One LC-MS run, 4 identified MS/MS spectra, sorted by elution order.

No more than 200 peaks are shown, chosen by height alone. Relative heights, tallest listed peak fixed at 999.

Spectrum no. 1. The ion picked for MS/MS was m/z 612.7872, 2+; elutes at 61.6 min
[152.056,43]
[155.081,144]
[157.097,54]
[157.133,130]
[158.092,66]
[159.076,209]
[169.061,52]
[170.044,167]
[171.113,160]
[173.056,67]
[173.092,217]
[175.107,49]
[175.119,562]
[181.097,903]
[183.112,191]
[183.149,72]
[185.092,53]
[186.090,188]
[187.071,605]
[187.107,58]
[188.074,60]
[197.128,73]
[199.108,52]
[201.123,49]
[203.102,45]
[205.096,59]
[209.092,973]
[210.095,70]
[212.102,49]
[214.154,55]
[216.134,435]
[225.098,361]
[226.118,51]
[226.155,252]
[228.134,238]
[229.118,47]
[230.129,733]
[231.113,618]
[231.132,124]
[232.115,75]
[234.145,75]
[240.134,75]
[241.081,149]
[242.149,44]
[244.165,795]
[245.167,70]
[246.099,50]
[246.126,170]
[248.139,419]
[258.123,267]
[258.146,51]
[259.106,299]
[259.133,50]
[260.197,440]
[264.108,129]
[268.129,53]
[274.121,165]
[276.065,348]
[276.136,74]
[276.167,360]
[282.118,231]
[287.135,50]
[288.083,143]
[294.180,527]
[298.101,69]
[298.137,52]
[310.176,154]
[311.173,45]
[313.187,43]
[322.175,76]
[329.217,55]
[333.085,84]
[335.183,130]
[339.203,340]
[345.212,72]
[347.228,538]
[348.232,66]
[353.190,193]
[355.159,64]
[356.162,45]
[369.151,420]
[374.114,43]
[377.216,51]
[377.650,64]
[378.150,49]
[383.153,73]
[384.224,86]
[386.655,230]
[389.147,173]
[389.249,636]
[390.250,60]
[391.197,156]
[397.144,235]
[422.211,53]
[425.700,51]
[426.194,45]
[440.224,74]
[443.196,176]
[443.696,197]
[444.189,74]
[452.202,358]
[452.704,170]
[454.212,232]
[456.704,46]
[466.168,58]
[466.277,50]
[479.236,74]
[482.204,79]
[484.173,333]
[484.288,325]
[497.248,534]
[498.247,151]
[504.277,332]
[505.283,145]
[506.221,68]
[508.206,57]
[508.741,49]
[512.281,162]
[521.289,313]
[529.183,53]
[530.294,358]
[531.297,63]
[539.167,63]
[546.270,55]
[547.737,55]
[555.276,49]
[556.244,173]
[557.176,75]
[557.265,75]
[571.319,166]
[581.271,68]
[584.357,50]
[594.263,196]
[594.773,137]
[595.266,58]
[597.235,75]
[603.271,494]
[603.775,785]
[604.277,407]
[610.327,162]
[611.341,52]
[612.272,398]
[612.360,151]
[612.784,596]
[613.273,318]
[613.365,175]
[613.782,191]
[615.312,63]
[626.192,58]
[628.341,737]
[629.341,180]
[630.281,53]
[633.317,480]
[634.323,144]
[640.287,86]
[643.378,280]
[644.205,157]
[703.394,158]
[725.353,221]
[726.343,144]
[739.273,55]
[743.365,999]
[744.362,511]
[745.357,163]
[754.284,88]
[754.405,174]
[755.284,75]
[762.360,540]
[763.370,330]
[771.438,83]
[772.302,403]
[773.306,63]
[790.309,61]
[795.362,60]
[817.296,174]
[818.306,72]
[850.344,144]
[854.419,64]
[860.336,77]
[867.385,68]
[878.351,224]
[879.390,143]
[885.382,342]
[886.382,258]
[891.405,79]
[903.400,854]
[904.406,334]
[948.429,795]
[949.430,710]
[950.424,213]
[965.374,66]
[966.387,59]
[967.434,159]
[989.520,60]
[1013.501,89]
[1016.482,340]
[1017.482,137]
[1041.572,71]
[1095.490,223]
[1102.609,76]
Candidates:
1. [Gln->pyro-Glu]-QPLC[Carbamidomethyl]DGSHSKL | 0.99
Modifications: cyclisation to pyroglutamate on the N-terminus and carbamidomethylation on C4
Chemical formula: C51H81N15O18S
Calculated mass: 1223.5605 Da
Bond coverage: 9 of 10
Protein: Iron-binding zinc finger CDGSH type domain-containing protein (SPO0943, Q5LUV9)
Species: Ruegeria pomeroyi
Peaks accounted for: [(181.10, "a2"), (209.09, "b2"), (210.10, "b2 iso1"), (260.20, "y2"), (264.11, "int(GSH-H2O)"), (282.12, "int(GSH)"), (294.18, "a3"), (322.18, "b3"), (329.22, "y3-H2O"), (333.09, "int(C[Carbamidomethyl]DG)"), (335.18, "int(HSK-H2O)"), (347.23, "y3"), (348.23, "y3 iso1"), (353.19, "int(HSK)"), (369.15, "int(GSHS)"), (389.15, "int(LC[Carbamidomethyl]D)"), (397.14, "int(DGSH)"), (440.22, "int(SHSK)"), (443.20, "y8-H2O++"), (443.70, "y8-H2O++ iso1"), (452.20, "y8++"), (452.70, "y8++ iso1"), (454.21, "a4"), (466.28, "y4-H2O"), (482.20, "b4"), (484.29, "y4"), (508.74, "y9++"), (557.27, "y10++"), (571.32, "y5"), (597.24, "b5"), (603.78, "precursor-H2O++"), (604.28, "precursor-H2O++ iso1"), (610.33, "y6-H2O"), (612.78, "precursor++"), (628.34, "y6"), (629.34, "y6 iso1"), (725.35, "y7-H2O"), (726.34, "y7-NH3"), (743.37, "y7"), (744.36, "y7 iso1"), (860.34, "b8-H2O"), (878.35, "b8"), (885.38, "y8-H2O"), (886.38, "y8-H2O iso1"), (903.40, "y8"), (904.41, "y8 iso1"), (965.37, "b9"), (1016.48, "y9"), (1017.48, "y9 iso1")]
Likely co-fragmented peptide: QFGEEEDLTR, charge 2, m/z 612.28; its peaks: y1 175.12, b2 276.14, y2 276.17, y3 389.25, y4 504.28, y5 633.32, y6 762.36, y7 891.41, y8 948.43, y9 1095.49

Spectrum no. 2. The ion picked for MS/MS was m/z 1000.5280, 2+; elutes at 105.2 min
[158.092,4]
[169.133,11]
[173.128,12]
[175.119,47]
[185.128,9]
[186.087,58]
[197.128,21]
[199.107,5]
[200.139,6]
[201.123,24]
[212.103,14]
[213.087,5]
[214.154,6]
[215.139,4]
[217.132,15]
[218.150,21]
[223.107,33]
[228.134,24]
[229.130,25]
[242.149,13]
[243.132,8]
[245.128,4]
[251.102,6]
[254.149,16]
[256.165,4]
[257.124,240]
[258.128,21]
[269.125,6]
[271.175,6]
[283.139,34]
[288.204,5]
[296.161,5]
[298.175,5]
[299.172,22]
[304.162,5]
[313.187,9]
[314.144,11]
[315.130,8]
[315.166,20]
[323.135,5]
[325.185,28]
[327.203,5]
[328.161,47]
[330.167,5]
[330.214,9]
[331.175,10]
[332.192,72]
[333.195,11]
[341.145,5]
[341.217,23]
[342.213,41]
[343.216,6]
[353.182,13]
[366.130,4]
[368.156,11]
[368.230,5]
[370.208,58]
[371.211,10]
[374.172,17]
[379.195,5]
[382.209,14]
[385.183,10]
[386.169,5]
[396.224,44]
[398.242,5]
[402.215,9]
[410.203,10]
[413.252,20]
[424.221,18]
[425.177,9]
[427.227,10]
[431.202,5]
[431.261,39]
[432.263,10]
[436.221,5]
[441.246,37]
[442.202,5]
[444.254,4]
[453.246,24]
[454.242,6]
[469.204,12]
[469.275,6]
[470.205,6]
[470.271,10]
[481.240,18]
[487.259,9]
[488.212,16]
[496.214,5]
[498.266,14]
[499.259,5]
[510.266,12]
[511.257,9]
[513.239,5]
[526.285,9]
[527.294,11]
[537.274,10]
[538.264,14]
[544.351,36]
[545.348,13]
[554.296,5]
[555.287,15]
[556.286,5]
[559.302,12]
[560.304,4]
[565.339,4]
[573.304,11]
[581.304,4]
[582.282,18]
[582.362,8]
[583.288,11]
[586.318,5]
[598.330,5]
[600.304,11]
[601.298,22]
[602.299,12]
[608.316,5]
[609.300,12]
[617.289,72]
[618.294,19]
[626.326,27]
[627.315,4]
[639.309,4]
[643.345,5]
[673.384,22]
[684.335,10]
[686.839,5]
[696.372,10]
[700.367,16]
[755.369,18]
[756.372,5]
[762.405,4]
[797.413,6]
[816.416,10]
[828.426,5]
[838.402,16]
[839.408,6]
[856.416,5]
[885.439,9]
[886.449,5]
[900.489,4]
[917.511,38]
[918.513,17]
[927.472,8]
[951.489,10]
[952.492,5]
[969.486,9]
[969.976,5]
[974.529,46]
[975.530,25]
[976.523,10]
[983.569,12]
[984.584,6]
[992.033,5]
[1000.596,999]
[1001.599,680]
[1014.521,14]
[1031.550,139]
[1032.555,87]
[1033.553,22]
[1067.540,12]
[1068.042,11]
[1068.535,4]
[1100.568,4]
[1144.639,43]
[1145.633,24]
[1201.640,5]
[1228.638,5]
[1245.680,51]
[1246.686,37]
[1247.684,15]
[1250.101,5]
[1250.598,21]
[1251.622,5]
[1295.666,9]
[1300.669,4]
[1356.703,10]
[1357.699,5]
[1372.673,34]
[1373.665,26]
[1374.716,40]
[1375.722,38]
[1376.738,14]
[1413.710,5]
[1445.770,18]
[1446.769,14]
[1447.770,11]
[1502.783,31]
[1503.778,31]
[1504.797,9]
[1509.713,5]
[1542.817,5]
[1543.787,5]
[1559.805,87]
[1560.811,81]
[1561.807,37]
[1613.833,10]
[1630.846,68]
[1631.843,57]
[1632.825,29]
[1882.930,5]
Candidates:
1. AGQIAGGAETIGGPFELVNAK | 0.99
Modifications: none
Chemical formula: C88H142N24O29
Calculated mass: 1999.0375 Da
Bond coverage: 16 of 20
Protein: Regulatory protein SenC (senC, Q5LLQ6)
Species: Ruegeria pomeroyi
Peaks accounted for: [(158.09, "int(GQ-CO)"), (185.13, "int(IA)"), (186.09, "int(GQ)"), (197.13, "int(TI-H2O)"), (200.14, "y2-H2O"), (201.12, "y2-NH3"), (212.10, "int(GGP)"), (214.15, "int(QI-CO)"), (215.14, "int(TI)"), (217.13, "int(PF-CO)"), (218.15, "y2"), (228.13, "int(IGG)"), (229.13, "a3"), (242.15, "int(QI)"), (243.13, "int(EL)"), (245.13, "int(PF)"), (257.12, "b3"), (258.13, "b3 iso1"), (299.17, "int(GQI)"), (313.19, "int(QIA)"), (315.13, "int(GGAE)"), (315.17, "y3-NH3"), (325.19, "int(IGGP)"), (327.20, "int(LVN)"), (332.19, "y3"), (333.20, "y3 iso1"), (342.21, "a4"), (343.22, "a4 iso1"), (353.18, "b4-NH3"), (370.21, "b4"), (371.21, "b4 iso1"), (374.17, "int(PFE)"), (398.24, "int(LVNA)"), (413.25, "y4-H2O"), (424.22, "b5-NH3"), (431.26, "y4"), (432.26, "y4 iso1"), (441.25, "b5"), (470.27, "a6"), (481.24, "b6-NH3"), (498.27, "b6"), (527.29, "a7"), (537.27, "b7-H2O"), (538.26, "b7-NH3"), (544.35, "y5"), (555.29, "b7"), (556.29, "b7 iso1"), (598.33, "a8"), (608.32, "b8-H2O"), (609.30, "b8-NH3"), (626.33, "b8"), (673.38, "y6"), (700.37, "int(PFELVN)"), (755.37, "b9"), (756.37, "b9 iso1"), (838.40, "b10-H2O"), (839.41, "b10-H2O iso1"), (856.42, "b10"), (900.49, "y8-NH3"), (917.51, "y8"), (918.51, "y8 iso1"), (951.49, "b11-H2O"), (952.49, "b11-H2O iso1"), (974.53, "y9"), (975.53, "y9 iso1"), (1014.52, "y10-NH3"), (1031.55, "y10"), (1032.56, "y10 iso1"), (1033.55, "y10 iso2"), (1144.64, "y11"), (1145.63, "y11 iso1"), (1245.68, "y12"), (1246.69, "y12 iso1"), (1247.68, "y12 iso2"), (1356.70, "y13-H2O"), (1357.70, "y13-H2O iso1"), (1374.72, "y13"), (1375.72, "y13 iso1"), (1445.77, "y14"), (1446.77, "y14 iso1"), (1447.77, "y14 iso2"), (1502.78, "y15"), (1503.78, "y15 iso1"), (1559.81, "y16"), (1560.81, "y16 iso1"), (1561.81, "y16 iso2"), (1630.85, "y17"), (1631.84, "y17 iso1")]

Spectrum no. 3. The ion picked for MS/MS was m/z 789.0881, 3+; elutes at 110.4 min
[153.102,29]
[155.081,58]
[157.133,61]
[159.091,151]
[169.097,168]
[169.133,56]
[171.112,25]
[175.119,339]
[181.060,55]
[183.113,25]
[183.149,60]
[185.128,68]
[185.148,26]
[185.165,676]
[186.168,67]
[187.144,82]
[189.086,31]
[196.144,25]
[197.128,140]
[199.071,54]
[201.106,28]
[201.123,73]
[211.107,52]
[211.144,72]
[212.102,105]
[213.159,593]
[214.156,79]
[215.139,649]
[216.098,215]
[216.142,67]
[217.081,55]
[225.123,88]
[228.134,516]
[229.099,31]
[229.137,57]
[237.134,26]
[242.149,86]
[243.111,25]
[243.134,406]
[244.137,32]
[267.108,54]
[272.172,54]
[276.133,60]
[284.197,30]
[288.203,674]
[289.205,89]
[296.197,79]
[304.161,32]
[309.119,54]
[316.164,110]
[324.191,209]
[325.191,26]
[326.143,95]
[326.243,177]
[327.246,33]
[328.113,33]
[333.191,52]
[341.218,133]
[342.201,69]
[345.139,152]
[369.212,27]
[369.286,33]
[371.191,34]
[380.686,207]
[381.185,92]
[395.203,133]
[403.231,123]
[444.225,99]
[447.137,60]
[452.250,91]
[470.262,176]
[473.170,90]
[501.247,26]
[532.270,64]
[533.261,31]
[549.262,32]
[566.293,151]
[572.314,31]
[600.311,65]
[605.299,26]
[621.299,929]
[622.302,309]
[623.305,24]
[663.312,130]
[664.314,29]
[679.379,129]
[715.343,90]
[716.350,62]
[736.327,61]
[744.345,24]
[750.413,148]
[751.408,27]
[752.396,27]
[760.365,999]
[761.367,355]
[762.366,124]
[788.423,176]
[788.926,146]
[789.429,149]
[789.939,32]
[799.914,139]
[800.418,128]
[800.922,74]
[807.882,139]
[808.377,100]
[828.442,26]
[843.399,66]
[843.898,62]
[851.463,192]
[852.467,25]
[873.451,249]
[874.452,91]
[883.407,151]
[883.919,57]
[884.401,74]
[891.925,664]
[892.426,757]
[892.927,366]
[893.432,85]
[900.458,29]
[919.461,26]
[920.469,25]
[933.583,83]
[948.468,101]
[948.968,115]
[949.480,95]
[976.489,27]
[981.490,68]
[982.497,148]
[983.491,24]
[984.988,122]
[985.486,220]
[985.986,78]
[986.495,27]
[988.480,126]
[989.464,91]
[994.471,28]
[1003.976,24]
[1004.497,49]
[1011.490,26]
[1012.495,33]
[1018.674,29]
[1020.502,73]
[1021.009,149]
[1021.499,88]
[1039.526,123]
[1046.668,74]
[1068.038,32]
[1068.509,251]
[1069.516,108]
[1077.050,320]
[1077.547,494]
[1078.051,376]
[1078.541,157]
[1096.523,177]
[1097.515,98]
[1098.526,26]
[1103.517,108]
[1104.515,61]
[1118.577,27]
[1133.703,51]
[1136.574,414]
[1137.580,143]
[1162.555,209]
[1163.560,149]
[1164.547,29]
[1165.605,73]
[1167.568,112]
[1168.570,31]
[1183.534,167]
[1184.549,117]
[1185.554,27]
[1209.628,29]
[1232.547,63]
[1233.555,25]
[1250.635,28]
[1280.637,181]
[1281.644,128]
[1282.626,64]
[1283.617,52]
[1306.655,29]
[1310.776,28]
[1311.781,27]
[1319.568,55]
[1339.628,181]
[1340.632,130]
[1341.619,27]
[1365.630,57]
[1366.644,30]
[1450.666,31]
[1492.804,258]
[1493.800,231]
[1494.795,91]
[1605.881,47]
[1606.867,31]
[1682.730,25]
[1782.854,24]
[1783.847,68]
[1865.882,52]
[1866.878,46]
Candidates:
1. LVLAPRPVSLSEDDLPMEDLR | 0.99
Modifications: none
Chemical formula: C103H173N27O34S
Calculated mass: 2364.2359 Da
Bond coverage: 14 of 20
Protein: SPOR domain-containing protein (SPO2503, Q5LQI7)
Species: Ruegeria pomeroyi
Peaks accounted for: [(175.12, "y1"), (185.17, "a2"), (186.17, "a2 iso1"), (213.16, "b2"), (284.20, "int(VLA)"), (288.20, "y2"), (289.21, "y2 iso1"), (326.24, "b3"), (327.25, "b3 iso1"), (380.69, "y6++"), (381.19, "y6++ iso1"), (403.23, "y3"), (447.14, "int(SEDD)"), (473.17, "int(PMED)"), (532.27, "y4"), (663.31, "y5"), (664.31, "y5 iso1"), (760.37, "y6"), (761.37, "y6 iso1"), (762.37, "y6 iso2"), (873.45, "y7"), (874.45, "y7 iso1"), (933.58, "b9"), (984.99, "y17++"), (985.49, "y17++ iso1"), (985.99, "y17++ iso2"), (986.50, "y17++ iso3"), (988.48, "y8"), (1011.49, "y18-H2O++"), (1018.67, "a10"), (1020.50, "y18++"), (1021.01, "y18++ iso1"), (1039.53, "b19++"), (1046.67, "b10"), (1068.04, "y19-H2O++"), (1077.05, "y19++"), (1077.55, "y19++ iso1"), (1078.05, "y19++ iso2"), (1133.70, "b11"), (1232.55, "y10"), (1233.56, "y10 iso1"), (1319.57, "y11"), (1492.80, "b14"), (1493.80, "b14 iso1"), (1494.80, "b14 iso2"), (1605.88, "b15")]
Likely co-fragmented peptide: EIVQIPAFQGVDGKFDPEGYR, charge 3, m/z 789.06; its peaks: b2 243.13, b3 342.20, y3 395.20, b4 470.26, y5 621.30, y6 736.33, y9 1068.51, y10 1183.53, y12 1339.63

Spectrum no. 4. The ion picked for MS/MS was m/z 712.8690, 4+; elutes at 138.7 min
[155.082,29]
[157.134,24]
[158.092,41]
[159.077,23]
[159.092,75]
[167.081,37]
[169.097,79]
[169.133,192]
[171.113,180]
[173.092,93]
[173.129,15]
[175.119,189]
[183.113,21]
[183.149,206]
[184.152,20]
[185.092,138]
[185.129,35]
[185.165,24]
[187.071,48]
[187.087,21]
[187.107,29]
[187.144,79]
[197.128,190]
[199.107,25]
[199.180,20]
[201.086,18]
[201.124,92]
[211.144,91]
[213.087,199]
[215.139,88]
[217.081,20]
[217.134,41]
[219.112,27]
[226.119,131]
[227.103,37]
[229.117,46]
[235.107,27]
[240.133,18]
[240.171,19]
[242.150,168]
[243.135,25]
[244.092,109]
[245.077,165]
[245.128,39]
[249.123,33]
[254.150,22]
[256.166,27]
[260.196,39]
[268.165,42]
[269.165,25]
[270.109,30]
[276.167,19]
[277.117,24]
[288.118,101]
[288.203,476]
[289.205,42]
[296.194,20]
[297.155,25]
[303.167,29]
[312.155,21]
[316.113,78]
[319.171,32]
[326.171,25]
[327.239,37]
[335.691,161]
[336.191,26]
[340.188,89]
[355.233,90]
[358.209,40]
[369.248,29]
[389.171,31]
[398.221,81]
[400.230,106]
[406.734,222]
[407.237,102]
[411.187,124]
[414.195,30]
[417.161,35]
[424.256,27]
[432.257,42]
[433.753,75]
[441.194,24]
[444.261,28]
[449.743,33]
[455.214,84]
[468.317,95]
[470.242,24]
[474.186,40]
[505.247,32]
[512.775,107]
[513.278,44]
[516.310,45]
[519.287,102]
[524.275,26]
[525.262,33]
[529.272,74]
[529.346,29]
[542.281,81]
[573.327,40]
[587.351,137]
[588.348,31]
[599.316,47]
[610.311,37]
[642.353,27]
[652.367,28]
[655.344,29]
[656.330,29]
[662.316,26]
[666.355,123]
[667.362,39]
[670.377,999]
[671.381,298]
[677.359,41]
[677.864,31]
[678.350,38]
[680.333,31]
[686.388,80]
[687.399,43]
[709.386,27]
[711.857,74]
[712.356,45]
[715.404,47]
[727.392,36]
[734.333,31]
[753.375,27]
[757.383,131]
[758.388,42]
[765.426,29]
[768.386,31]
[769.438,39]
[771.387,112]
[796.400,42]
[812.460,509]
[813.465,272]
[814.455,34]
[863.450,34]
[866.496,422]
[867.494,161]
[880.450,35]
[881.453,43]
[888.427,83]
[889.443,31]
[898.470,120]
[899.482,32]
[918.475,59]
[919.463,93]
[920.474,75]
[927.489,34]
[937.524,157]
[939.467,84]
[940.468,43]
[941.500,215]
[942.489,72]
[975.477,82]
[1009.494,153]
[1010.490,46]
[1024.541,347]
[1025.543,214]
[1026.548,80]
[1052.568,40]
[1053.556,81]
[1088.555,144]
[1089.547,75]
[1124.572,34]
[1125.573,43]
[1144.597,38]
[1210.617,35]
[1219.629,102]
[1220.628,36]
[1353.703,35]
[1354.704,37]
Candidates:
1. SAPSFGPIGPWLVTADEVPDPQALDLR | 0.90
Modifications: none
Chemical formula: C130H198N32O40
Calculated mass: 2847.4443 Da
Bond coverage: 11 of 26
Protein: Fumarylacetoacetate hydrolase family protein (SPO2435, Q5LQQ3)
Species: Ruegeria pomeroyi
Peaks accounted for: [(158.09, "y1-NH3"), (159.08, "b2"), (159.09, "W immonium"), (175.12, "y1"), (268.17, "int(GPI)"), (270.11, "int(TAD-H2O)"), (288.12, "int(TAD)"), (288.20, "y2"), (289.21, "y2 iso1"), (297.16, "int(PQA)"), (312.16, "int(VPD)"), (316.11, "int(ADE)"), (326.17, "int(EVP)"), (358.21, "y6++"), (398.22, "y7-NH3++"), (406.73, "y7++"), (407.24, "y7++ iso1"), (417.16, "int(TADE)"), (441.19, "int(DEVP)"), (512.78, "y9++"), (513.28, "y9++ iso1"), (516.31, "y4"), (525.26, "int(PQALD)"), (587.35, "y5"), (599.32, "int(PSFGPI)"), (715.40, "y6"), (757.38, "b8"), (758.39, "b8 iso1"), (796.40, "b9-H2O"), (812.46, "y7"), (813.47, "y7 iso1"), (927.49, "y8"), (1024.54, "y9"), (1025.54, "y9 iso1"), (1026.55, "y9 iso2"), (1210.62, "b12")]

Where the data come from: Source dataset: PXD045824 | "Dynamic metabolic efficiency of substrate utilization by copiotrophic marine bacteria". The study covers Alteromonas macleodii and Ruegeria pomeroyi DSS-3. The sample: strain: DSS-3; material: cells; medium: acetate. Digestion enzyme: trypsin. Data were collected on Orbitrap Fusion.